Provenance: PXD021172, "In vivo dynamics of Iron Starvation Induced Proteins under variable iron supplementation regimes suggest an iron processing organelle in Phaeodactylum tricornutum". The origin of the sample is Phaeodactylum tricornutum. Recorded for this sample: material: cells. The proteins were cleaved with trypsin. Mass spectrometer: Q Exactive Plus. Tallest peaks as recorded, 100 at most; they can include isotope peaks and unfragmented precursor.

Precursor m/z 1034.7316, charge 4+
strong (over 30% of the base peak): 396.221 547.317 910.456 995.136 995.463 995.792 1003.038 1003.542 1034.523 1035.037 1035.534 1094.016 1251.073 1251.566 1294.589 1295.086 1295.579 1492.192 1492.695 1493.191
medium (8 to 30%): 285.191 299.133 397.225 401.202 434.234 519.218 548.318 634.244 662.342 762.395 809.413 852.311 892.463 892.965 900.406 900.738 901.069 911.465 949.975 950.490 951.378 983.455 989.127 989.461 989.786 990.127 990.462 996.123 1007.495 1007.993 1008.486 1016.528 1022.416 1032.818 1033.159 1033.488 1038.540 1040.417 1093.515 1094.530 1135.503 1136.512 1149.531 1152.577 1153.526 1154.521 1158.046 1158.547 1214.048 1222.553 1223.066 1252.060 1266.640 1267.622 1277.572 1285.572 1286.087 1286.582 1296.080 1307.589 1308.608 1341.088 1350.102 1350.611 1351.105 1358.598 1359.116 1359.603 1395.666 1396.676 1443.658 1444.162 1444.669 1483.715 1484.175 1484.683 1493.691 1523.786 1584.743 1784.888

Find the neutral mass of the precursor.
4134.897 Da [(m/z − 1.00728) × 4].

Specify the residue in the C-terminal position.
It is arginine (R).

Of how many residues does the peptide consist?
Length: 39 residues.

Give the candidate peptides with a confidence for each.
GGTTGYDM[+15.9949]AVALPGLQSGEEGDDDLFKENNKTFDITTGR (99%)

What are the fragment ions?
995.46: y(27)+++ isotope, 1295.09: y(23)++ isotope, 995.79: y(27)+++ 2nd isotope, 1294.59: y(23)++, 995.14: y(27)+++, 1492.70: y(27)++ isotope, 1493.19: y(27)++ 2nd isotope, 547.32: y(5), 1295.58: y(23)++ 2nd isotope, 1492.19: y(27)++, 1251.57: y(22)++ isotope, 396.22: int. PGLQ, 1251.07: y(22)++, 1094.02: y(19)++ isotope, 910.46: y(8), 996.12: y(27)+++ 3rd isotope, 1252.06: y(22)++ 2nd isotope, 1350.10: y(24)-NH3++, 1350.61: y(24)-NH3++ isotope, 1158.55: y(20)++ isotope, 1093.52: y(19)++, 1395.67: y(12), 1153.53: b(12), 1135.50: b(12)-H2O, 892.46: y(15)++, 1022.42: b(11)-H2O, 1158.05: y(20)++, 1351.11: y(24)-NH3++ 2nd isotope, 1483.72: y(27)-NH3++, 1296.08: y(23)++ 3rd isotope, 1266.64: y(11), 1040.42: b(11), 1007.50: y(17)++, 809.41: y(7), 1007.99: y(17)++ isotope, 1033.16: y(28)+++ isotope, 1493.69: y(27)++ 3rd isotope, 949.98: y(16)++, 1154.52: b(12) isotope, 951.38: b(10)-H2O, 911.47: y(8) isotope, 434.23: y(4), 662.34: y(6), 1358.60: y(24)++, 1523.79: y(13), 1443.66: y(26)++, 892.97: y(15)++ isotope, 762.40: y(13)++, 1222.55: y(21)++, 1033.49: y(28)+++ 2nd isotope, 1307.59: b(14), 1285.57: y(23)-H2O++, 299.13: b(4)-H2O, 1136.51: b(12)-H2O isotope, 1444.16: y(26)++ isotope, 1396.68: y(12) isotope, 852.31: b(9)-H2O, 1008.49: y(17)++ 2nd isotope, 519.22: b(6)-H2O, 1032.82: y(28)+++, 1444.67: y(26)++ 2nd isotope, 548.32: y(5) isotope, 1152.58: y(10), 1038.54: y(9), 397.23: int. PGLQ isotope, 634.24: b(7)-H2O, 1214.05: y(21)-NH3++

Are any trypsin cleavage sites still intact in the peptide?
2 (after K27 and K31).